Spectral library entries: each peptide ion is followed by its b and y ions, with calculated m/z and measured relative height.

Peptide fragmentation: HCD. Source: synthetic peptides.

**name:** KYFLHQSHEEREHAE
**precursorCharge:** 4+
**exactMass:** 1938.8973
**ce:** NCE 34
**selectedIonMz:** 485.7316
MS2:
mass=148.0604, height=100 <y1>
mass=219.0975, height=59 <y2>
mass=292.1656, height=7 <b2>
mass=321.1537, height=8 <y5(2+)>
mass=345.1921, height=13 <b5(2+)>
mass=356.1565, height=11 <y3>
mass=375.1636, height=3 <y9(3+)>
mass=385.6750, height=41 <y6(2+)>
mass=409.2214, height=5 <b6(2+)>
mass=417.8498, height=2 <y10(3+)>
mass=450.1963, height=6 <y7(2+)>
mass=463.5361, height=48 <y11(3+)>
mass=501.2308, height=32 <y12(3+)>
mass=518.7258, height=36 <y8(2+)>
mass=521.2668, height=5 <b8(2+)>
mass=528.9233, height=9 <b12(3+)>
mass=550.2536, height=45 <y13(3+)>
mass=562.2418, height=52 <y9(2+)>
mass=574.6096, height=23 <b13(3+)>
mass=604.6080, height=83 <y14(3+)>
mass=626.2711, height=39 <y10(2+)>
mass=641.3002, height=11 <y5>
mass=689.3770, height=13 <b5>
mass=694.8005, height=74 <y11(2+)>
mass=751.3426, height=62 <y12(2+)>
mass=770.3428, height=18 <y6>
mass=792.8813, height=9 <b12(2+)>
mass=824.8768, height=14 <y13(2+)>
mass=861.4108, height=3 <b13(2+)>
mass=899.3854, height=16 <y7>
mass=1036.4442, height=7 <y8>
mass=1123.4763, height=11 <y9>
mass=1251.5349, height=3 <y10>

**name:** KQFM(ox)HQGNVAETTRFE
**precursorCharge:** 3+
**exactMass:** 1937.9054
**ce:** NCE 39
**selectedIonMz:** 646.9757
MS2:
mass=148.0604, height=35 <y1>
mass=226.1186, height=9 <y3(2+)>
mass=257.1608, height=14 <b2>
mass=276.1360, height=7 <b4(2+)>
mass=295.1288, height=19 <y2>
mass=344.6654, height=16 <b5(2+)>
mass=404.2292, height=9 <b3>
mass=408.6947, height=16 <b6(2+)>
mass=437.2054, height=21 <b7(2+)>
mass=451.2299, height=19 <y3>
mass=494.2269, height=33 <b8(2+)>
mass=551.2646, height=5 <b4>
mass=552.2776, height=26 <y4>
mass=653.3253, height=72 <y5>
mass=688.3235, height=16 <b5>
mass=694.8313, height=2 <y12(2+)>
mass=782.3679, height=67 <y6>
mass=853.4050, height=100 <y7>
mass=952.4734, height=14 <y8>
mass=987.4465, height=2 <b8>
mass=1066.5164, height=9 <y9>
mass=1123.5378, height=23 <y10>
mass=1251.5964, height=7 <y11>

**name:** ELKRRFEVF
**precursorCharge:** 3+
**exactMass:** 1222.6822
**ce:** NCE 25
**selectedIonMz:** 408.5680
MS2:
mass=166.0863, height=100 <y1>
mass=265.1547, height=5 <y2>
mass=415.7534, height=4 <b6(2+)>
mass=427.2376, height=2 <y6(2+)>
mass=480.2747, height=75 <b7(2+)>
mass=491.2851, height=18 <y7(2+)>
mass=529.8089, height=67 <b8(2+)>
mass=547.8271, height=9 <y8(2+)>

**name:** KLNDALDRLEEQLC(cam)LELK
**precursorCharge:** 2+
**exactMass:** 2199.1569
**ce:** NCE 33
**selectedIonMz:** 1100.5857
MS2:
mass=147.1128, height=10 <y1>
mass=242.1863, height=5 <b2>
mass=260.1969, height=22 <y2>
mass=389.2395, height=15 <y3>
mass=471.2562, height=20 <b4>
mass=502.3235, height=13 <y4>
mass=542.2933, height=4 <b5>
mass=655.3774, height=3 <b6>
mass=662.3542, height=20 <y5>
mass=713.3702, height=11 <b12(2+)>
mass=715.8872, height=3 <y11(2+)>
mass=769.9123, height=20 <b13(2+)>
mass=770.4043, height=24 <b7>
mass=775.4382, height=10 <y6>
mass=849.9276, height=35 <b14(2+)>
mass=865.4613, height=16 <y14(2+)>
mass=903.4968, height=8 <y7>
mass=906.4697, height=31 <b15(2+)>
mass=926.5054, height=5 <b8>
mass=970.9910, height=100 <b16(2+)>
mass=979.9962, height=9 <y16(2+)>
mass=1027.5330, height=44 <b17(2+)>
mass=1032.5394, height=8 <y8>
mass=1036.5382, height=17 <y17(2+)>
mass=1039.5895, height=3 <b9>
mass=1161.5820, height=3 <y9>
mass=1168.6321, height=13 <b10>
mass=1297.6747, height=15 <b11>
mass=1425.7333, height=9 <b12>
mass=1430.7672, height=14 <y11>
mass=1538.8173, height=15 <b13>
mass=1698.8479, height=5 <b14>
mass=1729.9153, height=11 <y14>
mass=1811.9320, height=9 <b15>
mass=1940.9746, height=8 <b16>

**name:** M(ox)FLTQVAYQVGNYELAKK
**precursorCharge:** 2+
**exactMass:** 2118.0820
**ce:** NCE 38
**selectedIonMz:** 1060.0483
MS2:
mass=147.1128, height=10 <y1>
mass=275.2078, height=17 <y2>
mass=295.1111, height=100 <b2>
mass=346.2449, height=23 <y3>
mass=408.1952, height=94 <b3>
mass=459.3289, height=18 <y4>
mass=509.2428, height=12 <b4>
mass=588.3715, height=15 <y5>
mass=637.3014, height=7 <b5>
mass=736.3698, height=4 <b6>
mass=751.4349, height=13 <y6>
mass=807.4069, height=4 <b7>
mass=865.4778, height=10 <y7>
mass=922.4993, height=30 <y8>
mass=1021.5677, height=17 <y9>
mass=1149.6262, height=6 <y10>
mass=1312.6896, height=18 <y11>
mass=1383.7267, height=19 <y12>
mass=1482.7952, height=8 <y13>

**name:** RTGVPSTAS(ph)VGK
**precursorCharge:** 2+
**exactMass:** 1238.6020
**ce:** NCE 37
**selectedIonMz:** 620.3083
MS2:
mass=147.1128, height=51 <y1>
mass=204.1343, height=100 <y2>
mass=303.2027, height=14 <y3>
mass=414.2459, height=82 <b4>
mass=511.2987, height=5 <b5>
mass=598.3307, height=35 <b6>
mass=699.3784, height=47 <b7>
mass=770.4155, height=17 <b8>

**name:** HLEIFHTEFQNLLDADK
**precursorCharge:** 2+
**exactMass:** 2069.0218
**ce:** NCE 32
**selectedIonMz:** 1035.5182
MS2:
mass=147.1128, height=10 <y1>
mass=251.1503, height=100 <b2>
mass=262.1397, height=41 <y2>
mass=333.1768, height=42 <y3>
mass=380.1928, height=57 <b3>
mass=448.2038, height=66 <y4>
mass=493.2769, height=43 <b4>
mass=561.2878, height=32 <y5>
mass=640.3453, height=21 <b5>
mass=698.8359, height=41 <b11(2+)>
mass=755.3779, height=37 <b12(2+)>
mass=1293.6321, height=34 <y11>
mass=1396.6644, height=23 <b11>
mass=1430.6910, height=23 <y12>
mass=1577.7594, height=47 <y13>

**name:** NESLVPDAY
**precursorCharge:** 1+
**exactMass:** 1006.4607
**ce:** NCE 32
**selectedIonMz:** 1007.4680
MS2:
mass=182.0812, height=10 <y1>
mass=244.0928, height=100 <b2>
mass=253.1183, height=13 <y2>
mass=331.1248, height=56 <b3>
mass=368.1452, height=10 <y3>
mass=444.2089, height=23 <b4>
mass=465.1980, height=97 <y4>
mass=543.2773, height=10 <b5>
mass=564.2664, height=11 <y5>

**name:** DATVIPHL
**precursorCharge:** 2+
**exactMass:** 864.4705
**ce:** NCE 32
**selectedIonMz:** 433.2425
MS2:
mass=132.1019, height=1 <y1>
mass=187.0713, height=25 <b2>
mass=269.1608, height=46 <y2>
mass=288.1190, height=6 <b3>
mass=366.2136, height=100 <y3>
mass=479.2976, height=24 <y4>
mass=578.3661, height=5 <y5>
mass=679.4138, height=4 <y6>